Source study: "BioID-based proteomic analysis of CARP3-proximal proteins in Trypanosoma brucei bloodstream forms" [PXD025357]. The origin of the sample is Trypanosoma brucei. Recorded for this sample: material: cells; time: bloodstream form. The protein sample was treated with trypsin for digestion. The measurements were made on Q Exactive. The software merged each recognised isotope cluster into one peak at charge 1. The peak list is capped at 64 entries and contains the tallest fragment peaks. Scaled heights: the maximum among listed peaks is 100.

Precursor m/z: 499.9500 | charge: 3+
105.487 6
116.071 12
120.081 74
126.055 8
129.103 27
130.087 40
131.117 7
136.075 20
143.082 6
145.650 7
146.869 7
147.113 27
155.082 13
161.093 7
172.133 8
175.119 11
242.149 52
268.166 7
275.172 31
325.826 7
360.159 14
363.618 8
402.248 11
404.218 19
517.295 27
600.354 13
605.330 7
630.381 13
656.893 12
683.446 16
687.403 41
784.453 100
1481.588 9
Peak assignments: 147.113 -> y1, 275.172 -> y3, 404.218 -> y4, 517.295 -> y5, 630.381 -> y6, 687.403 -> y7, 784.453 -> y8, 242.149 -> b2, 129.103 -> y1-18, 130.087 -> y1-17, 155.082 -> int PG, 268.166 -> int LPG, 360.159 -> int MLD
Assignment: LQMLDLPGIIEGAK [0.99]
Monoisotopic mass: 1496.8273 Da
Intensity explained: 62%
Source protein: Developmentally regulated GTP-binding protein, putative (Tb10.6k15.3970, Q38AS7)
Observed mass: 1496.828 Da
Residues the ladder does not order: L1-Q2, M3-L6, G12-A13